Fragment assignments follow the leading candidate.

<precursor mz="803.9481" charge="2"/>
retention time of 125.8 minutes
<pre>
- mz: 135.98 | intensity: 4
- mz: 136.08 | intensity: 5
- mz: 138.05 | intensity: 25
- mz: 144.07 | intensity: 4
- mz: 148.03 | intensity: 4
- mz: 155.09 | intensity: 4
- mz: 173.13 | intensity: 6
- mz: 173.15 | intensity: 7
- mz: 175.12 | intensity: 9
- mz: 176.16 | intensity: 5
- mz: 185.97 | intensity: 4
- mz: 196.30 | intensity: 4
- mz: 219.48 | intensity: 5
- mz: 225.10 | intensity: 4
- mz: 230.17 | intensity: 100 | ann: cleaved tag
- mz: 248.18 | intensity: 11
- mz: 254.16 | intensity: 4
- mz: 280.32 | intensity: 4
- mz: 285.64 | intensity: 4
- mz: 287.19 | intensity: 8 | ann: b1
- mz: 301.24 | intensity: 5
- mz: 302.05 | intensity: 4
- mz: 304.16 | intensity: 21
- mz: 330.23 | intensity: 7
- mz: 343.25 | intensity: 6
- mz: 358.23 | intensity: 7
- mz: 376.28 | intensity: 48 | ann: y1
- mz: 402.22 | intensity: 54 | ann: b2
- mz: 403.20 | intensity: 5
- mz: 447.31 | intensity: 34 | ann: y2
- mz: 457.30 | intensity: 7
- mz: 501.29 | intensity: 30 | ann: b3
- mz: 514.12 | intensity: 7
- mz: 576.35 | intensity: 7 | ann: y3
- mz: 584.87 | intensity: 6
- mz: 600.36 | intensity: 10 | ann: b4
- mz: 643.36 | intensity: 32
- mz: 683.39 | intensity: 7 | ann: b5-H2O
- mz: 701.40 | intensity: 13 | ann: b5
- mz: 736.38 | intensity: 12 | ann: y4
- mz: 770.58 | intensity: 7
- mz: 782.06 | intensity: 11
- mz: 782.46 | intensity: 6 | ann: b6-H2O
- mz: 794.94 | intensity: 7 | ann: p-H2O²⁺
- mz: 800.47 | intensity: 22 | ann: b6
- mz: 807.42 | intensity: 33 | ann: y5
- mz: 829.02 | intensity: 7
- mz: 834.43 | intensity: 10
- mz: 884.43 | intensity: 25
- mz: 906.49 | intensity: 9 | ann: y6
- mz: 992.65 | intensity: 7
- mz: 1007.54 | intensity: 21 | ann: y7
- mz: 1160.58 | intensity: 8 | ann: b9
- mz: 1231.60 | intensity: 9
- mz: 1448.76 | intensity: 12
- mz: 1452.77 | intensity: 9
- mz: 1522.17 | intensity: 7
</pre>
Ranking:
  [+229.1629]-GDVVTVAC[+57.0215]EAK[+229.1629] - secure, 99%
Elemental formula: C63[13C]8H121N15[15N]2O22S; Bond coverage: 10 of 10; Protein: Matrix-remodeling-associated protein 5 (MXRA5, Q9NR99); Position in protein: 2361-2371; Protein's organism: Homo sapiens; Observed mass: 1605.882 Da; Order taken from the database: none

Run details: Organism(s): Homo sapiens. Cryo-pulverized tissue lysed in 8 M urea, reduced, alkylated, LysC/trypsin digested, TMT 10-plex labelled, high-pH reversed-phase fractionated (24 fractions), nanoLC C18 50 cm, 180 min gradient, Q Exactive DDA HCD. Conditions of this sample: material: lung tissue; clinical group: never-smoker lung adenocarcinoma without EGFR or ALK alteration; extract: tryptic peptides, high-pH reversed-phase fraction, global proteome; fraction: 8. Digestion enzyme: trypsin. Acquisition: HCD on Q Exactive.